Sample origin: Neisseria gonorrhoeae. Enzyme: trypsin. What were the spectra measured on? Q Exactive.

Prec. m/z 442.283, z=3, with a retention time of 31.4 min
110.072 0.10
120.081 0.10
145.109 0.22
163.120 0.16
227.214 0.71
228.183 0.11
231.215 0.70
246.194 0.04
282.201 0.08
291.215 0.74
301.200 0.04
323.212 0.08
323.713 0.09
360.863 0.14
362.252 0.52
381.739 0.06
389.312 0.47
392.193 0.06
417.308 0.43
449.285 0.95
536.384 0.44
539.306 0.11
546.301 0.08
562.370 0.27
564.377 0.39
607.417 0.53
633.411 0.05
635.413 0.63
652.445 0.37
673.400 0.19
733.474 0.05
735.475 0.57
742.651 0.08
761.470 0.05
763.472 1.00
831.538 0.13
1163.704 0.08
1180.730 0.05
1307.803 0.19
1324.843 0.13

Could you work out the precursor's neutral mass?
1323.827 Da. Working: subtract the proton mass 1.00728 from the m/z, then multiply by 3.

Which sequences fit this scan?
  [iTRAQ4plex]-K[iTRAQ4plex]FAQISAK[iTRAQ4plex] - 0.99

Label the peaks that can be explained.
120.08 is imm(F), 145.11 is whole tag, 291.22 is y1, 362.25 is y2, 389.31 is a1, 417.31 is b1, 449.29 is y3, 536.38 is a2, 562.37 is y4, 564.38 is b2, 607.42 is a3, 635.41 is b3, 673.40 is y5-NH3, 735.48 is a4, 761.47 is y6, 763.47 is b4, 1324.84 is precursor

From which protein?
DUF945 domain-containing protein (ESCNG_10035, A0AB74ELK9), residues 337 to 344 (not unique: other genes encoding it, 2).

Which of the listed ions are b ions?
b1, b2, b3 and b4.

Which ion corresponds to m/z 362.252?
That's y2 at m/z 362.252, in other words the last 2 residues (AK), charge 1+.

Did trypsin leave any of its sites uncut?
Yes: after K1 (1 in all).